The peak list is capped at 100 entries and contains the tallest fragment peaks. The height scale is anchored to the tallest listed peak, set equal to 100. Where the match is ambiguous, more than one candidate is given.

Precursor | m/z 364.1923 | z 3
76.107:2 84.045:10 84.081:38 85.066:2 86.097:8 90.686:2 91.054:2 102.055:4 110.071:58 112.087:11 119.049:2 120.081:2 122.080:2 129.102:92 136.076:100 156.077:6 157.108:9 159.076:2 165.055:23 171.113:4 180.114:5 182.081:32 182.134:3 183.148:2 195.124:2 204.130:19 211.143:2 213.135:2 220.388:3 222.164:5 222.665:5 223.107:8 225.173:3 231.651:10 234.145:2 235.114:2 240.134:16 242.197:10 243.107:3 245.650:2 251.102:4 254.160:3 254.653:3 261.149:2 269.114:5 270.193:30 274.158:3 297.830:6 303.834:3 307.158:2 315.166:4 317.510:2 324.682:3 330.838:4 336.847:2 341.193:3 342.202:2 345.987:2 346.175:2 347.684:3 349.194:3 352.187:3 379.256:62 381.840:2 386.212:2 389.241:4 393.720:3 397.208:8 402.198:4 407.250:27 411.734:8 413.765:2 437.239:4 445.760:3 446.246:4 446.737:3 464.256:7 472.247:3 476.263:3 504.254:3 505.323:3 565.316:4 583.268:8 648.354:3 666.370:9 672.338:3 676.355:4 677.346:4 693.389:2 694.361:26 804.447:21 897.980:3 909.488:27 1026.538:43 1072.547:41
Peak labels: 182.081 [y1 +Y], 269.114 [y2 +S], 397.208 [y3 +K], 583.268 [y5 +GE], 270.193 [b2 +RL], 407.250 [b3 +H], 204.130 [b3++], 254.653 [b4++ +T], 565.316 [b5 +G], 694.361 [b6 +E], 347.684 [b6++], 411.734 [b7++ +K], 909.488 [b8 +S], 251.102 [y2-H2O], 389.241 [b3-H2O], 195.124 [b3-H2O++], 245.650 [b4-H2O++], 274.158 [b5-H2O++], 676.355 [b6-H2O], 677.346 [b6-NH3], 804.447 [b7-H2O], 446.246 [b8-H2O++], 446.737 [b8-NH3++], 242.197 [a2], 379.256 [a3], 666.370 [a6], 159.076 [internal TG], 315.166 [internal GEK], 402.198 [internal GEKS], 84.045 [E-H2O immonium], 84.081 [K-NH3 immonium], 86.097 [L/I immonium], 102.055 [E immonium], 110.071 [H immonium], 112.087 [R-NH3 immonium], 136.076 [Y immonium]
First choice: RLHTGEKSY - 50% / RIHTGEKSY - 50%
Leucine and isoleucine cannot be told apart here.
Neutral mass: 1089.555 Da

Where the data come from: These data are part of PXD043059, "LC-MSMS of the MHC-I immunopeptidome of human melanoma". Organism(s): Homo sapiens. Sample details: extract: MHC class I immunoprecipitated peptides. Measurement was carried out with no protease digestion. MS/MS acquired on orbitrap.